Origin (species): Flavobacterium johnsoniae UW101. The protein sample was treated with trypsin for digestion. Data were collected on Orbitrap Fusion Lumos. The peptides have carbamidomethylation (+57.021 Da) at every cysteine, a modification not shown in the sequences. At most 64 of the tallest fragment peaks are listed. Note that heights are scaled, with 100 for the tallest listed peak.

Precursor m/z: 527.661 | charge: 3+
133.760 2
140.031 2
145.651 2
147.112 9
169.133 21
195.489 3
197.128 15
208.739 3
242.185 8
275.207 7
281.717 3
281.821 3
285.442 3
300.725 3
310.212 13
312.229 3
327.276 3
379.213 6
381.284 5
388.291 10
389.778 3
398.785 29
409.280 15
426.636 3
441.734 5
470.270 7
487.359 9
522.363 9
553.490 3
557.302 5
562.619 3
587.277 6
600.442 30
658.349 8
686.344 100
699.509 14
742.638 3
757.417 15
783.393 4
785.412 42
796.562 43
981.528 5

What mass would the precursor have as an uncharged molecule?
Neutral mass = 3 × (m/z − 1.00728) = 1579.961 Da.

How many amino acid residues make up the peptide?
It contains 14 residues.

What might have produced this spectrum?
1. VVRN[+0.9840]SEVPVLVIKK, fairly high, 95%

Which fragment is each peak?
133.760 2 ?
140.031 2 ?
145.651 2 ?
147.112 9 y1
169.133 21 internal VP-CO
195.489 3 ?
197.128 15 internal VP
208.739 3 ?
242.185 8 internal IK
275.207 7 y2
281.717 3 ?
281.821 3 ?
285.442 3 ?
300.725 3 y5²⁺
310.212 13 internal PVL
312.229 3 internal VLV
327.276 3 ?
379.213 6 ?
381.284 5 ?
388.291 10 y3
389.778 3 ?
398.785 29 y7²⁺
409.280 15 internal VPVL
426.636 3 ?
441.734 5 b8²⁺
470.270 7 b4
487.359 9 y4
522.363 9 internal PVLVI
553.490 3 ?
557.302 5 b5
562.619 3 ?
587.277 6 ?
600.442 30 y5
658.349 8 a6
686.344 100 b6
699.509 14 y6
742.638 3 ?
757.417 15 a7
783.393 4 ?
785.412 42 b7
796.562 43 y7
981.528 5 b9

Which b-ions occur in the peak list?
b4, b5, b6, b7, b8 and b9.

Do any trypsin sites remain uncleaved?
Yes, 2: after R3 and K13.